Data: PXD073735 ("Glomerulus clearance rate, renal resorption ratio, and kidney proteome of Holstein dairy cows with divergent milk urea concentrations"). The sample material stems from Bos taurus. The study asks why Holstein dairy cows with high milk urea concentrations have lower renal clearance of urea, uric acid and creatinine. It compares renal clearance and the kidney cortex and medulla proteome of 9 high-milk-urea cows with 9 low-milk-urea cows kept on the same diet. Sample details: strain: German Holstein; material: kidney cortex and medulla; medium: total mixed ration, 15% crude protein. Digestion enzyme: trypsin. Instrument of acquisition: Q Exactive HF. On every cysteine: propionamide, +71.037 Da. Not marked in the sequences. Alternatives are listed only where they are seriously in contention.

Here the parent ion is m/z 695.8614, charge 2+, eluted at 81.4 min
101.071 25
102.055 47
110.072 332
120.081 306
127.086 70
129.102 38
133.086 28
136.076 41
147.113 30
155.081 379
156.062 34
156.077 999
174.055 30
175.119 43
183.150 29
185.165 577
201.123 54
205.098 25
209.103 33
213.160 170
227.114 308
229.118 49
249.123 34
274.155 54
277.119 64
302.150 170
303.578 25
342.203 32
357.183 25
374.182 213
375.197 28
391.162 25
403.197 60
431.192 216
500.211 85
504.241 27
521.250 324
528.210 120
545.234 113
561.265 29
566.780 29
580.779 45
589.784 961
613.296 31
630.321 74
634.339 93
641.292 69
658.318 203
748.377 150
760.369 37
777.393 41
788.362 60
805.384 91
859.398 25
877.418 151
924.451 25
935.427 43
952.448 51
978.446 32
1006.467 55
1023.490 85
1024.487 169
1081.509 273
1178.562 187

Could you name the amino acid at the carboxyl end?
The residue is histidine (H).

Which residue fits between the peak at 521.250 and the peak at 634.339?
The residue matching the gap of 113.089 is leucine or isoleucine (L/I), residue mass 113.084.

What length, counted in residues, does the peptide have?
The peptide is 12 residues long.

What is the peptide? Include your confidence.
VLPGFENIFFAH - 99%

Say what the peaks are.
  156.077 y(1)
  227.114 y(2)
  374.182 y(3)
  521.250 y(4)
  634.339 y(5)
  748.377 y(6)
  877.418 y(7)
  1024.487 y(8)
  1081.509 y(9)
  1178.562 y(10)
  589.784 y(10)^2+
  213.160 b(2)
  209.103 y(2)-H2O
  580.779 y(10)-H2O^2+
  185.165 a(2)
  127.086 int PG-CO
  155.081 int PG
  205.098 int GF
  249.123 int FE-CO
  277.119 int FE
  302.150 int PGF
  391.162 int FEN
  431.192 int PGFE
  545.234 int PGFEN
  658.318 int PGFENI
  102.055 immonium E
  110.072 immonium H
  120.081 immonium F